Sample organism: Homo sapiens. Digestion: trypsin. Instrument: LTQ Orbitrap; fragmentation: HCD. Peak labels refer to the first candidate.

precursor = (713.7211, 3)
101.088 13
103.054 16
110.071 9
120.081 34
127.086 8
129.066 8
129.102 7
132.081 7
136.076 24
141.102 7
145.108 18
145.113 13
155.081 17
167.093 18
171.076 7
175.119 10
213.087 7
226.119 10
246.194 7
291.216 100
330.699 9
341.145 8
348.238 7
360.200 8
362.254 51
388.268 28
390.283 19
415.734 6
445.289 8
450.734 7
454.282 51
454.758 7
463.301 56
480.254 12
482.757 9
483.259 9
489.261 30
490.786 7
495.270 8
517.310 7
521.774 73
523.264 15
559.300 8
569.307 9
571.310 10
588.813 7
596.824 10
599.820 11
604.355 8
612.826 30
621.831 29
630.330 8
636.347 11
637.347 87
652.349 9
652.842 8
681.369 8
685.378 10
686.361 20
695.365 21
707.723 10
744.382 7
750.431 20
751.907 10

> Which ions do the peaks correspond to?
y1 = 291.216 | y4 = 637.347 | b9²⁺ = 521.774 | y3 = 463.301 | y2 = 362.254 | imm. F = 120.081 | b11-H2O²⁺ = 612.826 | b11²⁺ = 621.831 | b12²⁺ = 695.365 | y5 = 750.431 | b12-H2O²⁺ = 686.361 | internal PG = 155.081 | b5-NH3 = 685.378 | internal PGA = 226.119 | b13²⁺ = 751.907 | b10²⁺ = 571.310 | precursor-H2O³⁺ = 707.723 | internal GA = 129.066 | b2 = 360.200 | y3-H2O = 445.289 | internal PGAD = 341.145 | internal PG-CO = 127.086

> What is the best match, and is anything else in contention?
(itraq4)-SQSVRPGADVTFIC(pam)TAK(itraq4), probability 90%

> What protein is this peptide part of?
Basement membrane-specific heparan sulfate proteoglycan core protein (HSPG2, P98160), residues 1780 to 1796.

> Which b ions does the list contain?
b2, b9, b10, b11, b12 and b13.

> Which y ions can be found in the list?
y1, y2, y3, y4 and y5.

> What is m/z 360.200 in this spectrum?
The peak at m/z 360.200 is the ion b2, which here means the first 2 residues (SQ), charge 1+.